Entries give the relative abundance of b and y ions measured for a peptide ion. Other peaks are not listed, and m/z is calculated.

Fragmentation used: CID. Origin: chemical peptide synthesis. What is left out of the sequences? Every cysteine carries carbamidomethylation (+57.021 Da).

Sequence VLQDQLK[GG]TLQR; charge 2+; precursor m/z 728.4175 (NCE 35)
213.160 | 2 "b2+"
303.178 | 20 "y2+"
341.218 | 10 "b3+"
416.262 | 25 "y3+"
436.769 | 2 "y6++"
456.245 | 19 "b4+"
470.267 | 3 "b7++"
500.799 | 10 "y7++"
517.309 | 100 "y4+"
520.790 | 2 "b8++"
558.312 | 4 "y8++"
577.332 | 1 "b9++"
584.304 | 21 "b5+"
622.341 | 39 "y9++"
641.362 | 1 "b10++"
678.883 | 23 "y10++"
697.388 | 34 "b6+"
759.447 | 70 "y5+"
872.531 | 34 "y6+"
939.526 | 51 "b7+"
1000.590 | 26 "y7+"
1040.573 | 9 "b8+"
1115.617 | 42 "y8+"
1153.658 | 16 "b9+"
1243.675 | 10 "y9+"
1281.716 | 13 "b10+"

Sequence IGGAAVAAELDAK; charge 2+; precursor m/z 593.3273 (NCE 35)
171.113 | 1 "b2+"
218.150 | 5 "y2+"
228.134 | 3 "b3+"
299.171 | 7 "b4+"
333.177 | 8 "y3+"
370.208 | 14 "b5+"
446.261 | 9 "y4+"
469.277 | 33 "b6+"
479.764 | 2 "y10++"
508.275 | 4 "y11++"
536.785 | 6 "y12++"
540.314 | 20 "b7+"
575.304 | 23 "y5+"
611.351 | 6 "b8+"
646.341 | 38 "y6+"
717.378 | 100 "y7+"
740.394 | 7 "b9+"
816.446 | 51 "y8+"
853.478 | 7 "b10+"
887.483 | 33 "y9+"
958.520 | 4 "y10+"
968.505 | 11 "b11+"
1015.542 | 11 "y11+"
1039.542 | 15 "b12+"
1072.563 | 10 "y12+"

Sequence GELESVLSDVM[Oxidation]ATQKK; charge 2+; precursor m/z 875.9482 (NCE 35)
275.208 | 4 "y2+"
300.155 | 7 "b3+"
403.266 | 7 "y3+"
429.198 | 11 "b4+"
468.745 | 7 "y8++"
504.314 | 18 "y4+"
512.261 | 6 "y9++"
516.230 | 8 "b5+"
568.803 | 7 "y10++"
575.351 | 20 "y5+"
615.298 | 27 "b6+"
618.337 | 10 "y11++"
661.853 | 22 "y12++"
722.387 | 27 "y6+"
726.374 | 30 "y13++"
728.383 | 17 "b7+"
782.916 | 61 "y14++"
802.895 | 13 "b15++"
815.415 | 16 "b8+"
821.455 | 67 "y7+"
847.438 | 10 "y15++"
930.441 | 10 "b9+"
936.482 | 26 "y8+"
1023.514 | 100 "y9+"
1029.510 | 7 "b10+"
1136.598 | 90 "y10+"
1176.545 | 7 "b11+"
1235.666 | 14 "y11+"
1247.582 | 9 "b12+"
1322.698 | 19 "y12+"
1348.630 | 6 "b13+"
1451.741 | 3 "y13+"
1476.689 | 5 "b14+"
1604.784 | 9 "b15+"

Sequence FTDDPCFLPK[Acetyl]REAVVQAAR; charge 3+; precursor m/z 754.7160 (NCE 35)
249.123 | 3 "b2+"
364.150 | 1 "b3+"
445.252 | 2 "y4+"
479.177 | 13 "b4+"
500.288 | 3 "y9++"
544.320 | 7 "y5+"
576.230 | 1 "b5+"
633.867 | 61 "y11++"
643.389 | 4 "y6+"
690.410 | 10 "y12++"
710.340 | 1 "b11++"
714.426 | 2 "y7+"
736.261 | 4 "b6+"
763.944 | 8 "y13++"
810.380 | 5 "b13++"
843.959 | 7 "y14++"
859.914 | 6 "b14++"
883.329 | 5 "b7+"
892.485 | 100 "y15++"
949.999 | 10 "y16++"
996.413 | 13 "b8+"
1007.512 | 41 "y17++"
1008.996 | 10 "b17++"
1058.036 | 5 "y18++"

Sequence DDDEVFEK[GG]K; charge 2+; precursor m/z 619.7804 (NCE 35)
231.061 | 5 "b2+"
346.088 | 12 "b3+"
389.251 | 25 "y2+"
447.240 | 4 "y6++"
475.131 | 28 "b4+"
504.753 | 20 "y7++"
518.293 | 28 "y3+"
546.728 | 9 "b8++"
562.267 | 33 "y8++"
574.199 | 28 "b5+"
665.362 | 100 "y4+"
721.268 | 8 "b6+"
764.430 | 36 "y5+"
850.310 | 7 "b7+"
893.473 | 9 "y6+"
1008.500 | 6 "y7+"
1092.448 | 6 "b8+"

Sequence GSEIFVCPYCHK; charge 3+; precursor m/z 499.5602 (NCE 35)
145.061 | 1 "b2+"
274.103 | 7 "b3+"
352.663 | 4 "y5++"
387.187 | 12 "b4+"
432.678 | 14 "y6++"
482.212 | 26 "y7++"
534.256 | 4 "b5+"
555.747 | 100 "y8++"
612.289 | 75 "y9++"
633.324 | 3 "b6+"
676.810 | 43 "y10++"
704.318 | 10 "y5+"
864.349 | 1 "y6+"